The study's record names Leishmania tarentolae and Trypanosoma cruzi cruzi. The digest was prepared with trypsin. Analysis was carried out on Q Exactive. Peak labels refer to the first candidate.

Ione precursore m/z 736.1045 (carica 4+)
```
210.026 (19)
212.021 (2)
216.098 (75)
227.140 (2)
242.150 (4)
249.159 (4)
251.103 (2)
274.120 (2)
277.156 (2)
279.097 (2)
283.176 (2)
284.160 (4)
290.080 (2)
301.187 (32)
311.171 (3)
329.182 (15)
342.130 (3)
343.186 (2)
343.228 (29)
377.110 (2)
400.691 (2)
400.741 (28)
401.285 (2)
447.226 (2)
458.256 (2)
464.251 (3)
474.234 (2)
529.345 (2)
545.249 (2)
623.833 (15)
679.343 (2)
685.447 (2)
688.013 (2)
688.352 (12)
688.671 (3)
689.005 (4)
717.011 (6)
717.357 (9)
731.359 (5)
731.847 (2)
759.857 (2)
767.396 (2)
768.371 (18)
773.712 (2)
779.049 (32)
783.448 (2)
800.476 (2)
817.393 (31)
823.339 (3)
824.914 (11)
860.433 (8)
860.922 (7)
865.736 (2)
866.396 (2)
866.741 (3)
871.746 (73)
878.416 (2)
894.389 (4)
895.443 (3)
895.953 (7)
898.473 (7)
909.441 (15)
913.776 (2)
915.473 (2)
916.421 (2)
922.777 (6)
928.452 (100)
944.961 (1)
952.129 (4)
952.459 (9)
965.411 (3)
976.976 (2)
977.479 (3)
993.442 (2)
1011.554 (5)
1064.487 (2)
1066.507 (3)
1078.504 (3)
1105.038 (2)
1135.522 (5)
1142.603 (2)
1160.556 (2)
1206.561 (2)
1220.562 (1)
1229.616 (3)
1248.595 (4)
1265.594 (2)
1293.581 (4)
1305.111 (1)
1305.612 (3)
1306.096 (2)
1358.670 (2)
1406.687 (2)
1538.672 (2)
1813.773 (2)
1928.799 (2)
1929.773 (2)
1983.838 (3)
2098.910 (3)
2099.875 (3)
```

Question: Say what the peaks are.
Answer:
401.29,y3
529.35,y4
685.45,y5
343.23,y5²⁺
800.48,y6
400.74,y6²⁺
458.26,y7²⁺
623.83,y10²⁺
688.35,y11²⁺
768.37,y12²⁺
824.91,y13²⁺
860.43,y14²⁺
895.95,y15²⁺
688.01,y17³⁺
779.05,y19³⁺
817.39,y20³⁺
871.75,y21³⁺
909.44,y22³⁺
928.45,y23³⁺
952.13,y24³⁺
216.10,b3
329.18,b4
1293.58,b12
1406.69,b13
783.45,y6-NH3
898.47,y7-NH3
1011.55,y8-NH3
1142.60,y9-NH3
1358.67,y11-NH3
679.34,y11-H2O²⁺
759.86,y12-NH3²⁺
944.96,y16-NH3²⁺
1066.51,y18-NH3²⁺
311.17,b4-H2O
474.23,b5-H2O
301.19,a4
1265.59,a12
731.85,p-NH3⁴⁺
242.15,internal QL
249.16,internal LY-CO
251.10,internal YD-CO
274.12,internal WS
277.16,internal LY
279.10,internal YD
290.08,internal C(cam)E
545.25,internal DWSR
952.46,y24³⁺ M+1

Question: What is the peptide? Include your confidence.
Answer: SAGLYDWSRDAALC(cam)ESMLDDRQLLR
Estimated probability: 0.99

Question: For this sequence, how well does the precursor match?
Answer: Calculated m/z 736.1037 implies an error of +1.0 ppm.

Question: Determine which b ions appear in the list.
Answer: b3, b4, b12 and b13.